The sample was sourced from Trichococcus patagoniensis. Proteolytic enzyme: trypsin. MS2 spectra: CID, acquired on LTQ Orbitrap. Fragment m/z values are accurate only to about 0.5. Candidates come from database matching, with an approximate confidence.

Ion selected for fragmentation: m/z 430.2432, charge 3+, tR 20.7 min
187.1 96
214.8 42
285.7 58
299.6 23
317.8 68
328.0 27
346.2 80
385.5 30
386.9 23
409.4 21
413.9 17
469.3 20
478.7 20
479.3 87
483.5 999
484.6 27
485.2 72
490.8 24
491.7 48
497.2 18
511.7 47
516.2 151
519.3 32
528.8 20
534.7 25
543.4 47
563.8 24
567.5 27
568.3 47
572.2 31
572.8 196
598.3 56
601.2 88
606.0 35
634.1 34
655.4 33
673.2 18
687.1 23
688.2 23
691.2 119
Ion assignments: 519.3 (y5), 691.2 (y7), 346.2 (y7^2+), 516.2 (y10^2+), 572.8 (y11^2+), 601.2 (y12^2+), 485.2 (b5), 598.3 (b6), 299.6 (b6^2+), 655.4 (b7)
First choice: SGIKVLGN(+0.98)GSVEK (high)
Mods: deamidation on N8
Formula: C55H97N15O20
Theoretical neutral mass: 1287.7034 Da
Explained intensity: 30%
Backbone bonds with an ion: 7 of 12
Protein: Large ribosomal subunit protein uL15 (rplO, A0A2T5IP64)
Residues whose order the peaks leave open: K4-V5, G9-K13